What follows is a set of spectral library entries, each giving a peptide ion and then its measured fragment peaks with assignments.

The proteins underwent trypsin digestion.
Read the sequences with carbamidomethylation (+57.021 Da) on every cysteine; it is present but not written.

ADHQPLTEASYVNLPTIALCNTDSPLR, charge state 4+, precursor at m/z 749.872
133.048 : 129
136.075 : 345 "immonium Y"
147.116 : 87
188.104 : 87
197.090 : 87
199.106 : 173 "internal PT"
200.151 : 87
211.138 : 131
214.118 : 131 "internal VN"
228.139 : 173 "y4-17^2"
229.118 : 175
231.100 : 131
252.114 : 175
266.132 : 131
294.179 : 131 "internal PLT-18"
302.134 : 131 "internal TEA"
312.192 : 205 "internal PLT"
341.150 : 175
355.233 : 175
383.221 : 349
452.197 : 304 "b4"
472.282 : 389 "y4"
478.304 : 218
506.223 : 194
525.737 : 216 "b10^2"
538.294 : 192
573.262 : 173
587.313 : 324 "y5"
670.340 : 216 "y6-18"
688.347 : 601 "y6"
745.358 : 216 "precursor-18^4"
763.350 : 177
770.369 : 234 "b14^2"
802.404 : 778 "y7"
881.434 : 175
892.406 : 304 "b8"
944.429 : 269 "y8-18"
961.487 : 260 "b18^2"
962.416 : 821 "y8"
963.447 : 732 "b9"
1032.476 : 737 "b10-18"
1050.465 : 522 "b10"
1058.621 : 260
1075.512 : 999 "y9"
1090.506 : 136
1128.550 : 169 "y10-18"
1129.529 : 91 "y10-17"
1146.541 : 992 "y10"
1195.520 : 304
1195.552 : 438 "b11-18"
1213.560 : 389 "b11"
1214.527 : 173
1222.657 : 87
1239.515 : 131
1259.614 : 175 "y11"
1312.623 : 243 "b12"
1360.675 : 129 "y12"
1426.650 : 131 "b13"
1440.707 : 238 "y13-17"
1457.707 : 524
1457.745 : 454 "y13"
1497.770 : 350
1521.762 : 175 "b14-18"
1539.741 : 394 "b14"
Probability: 0.99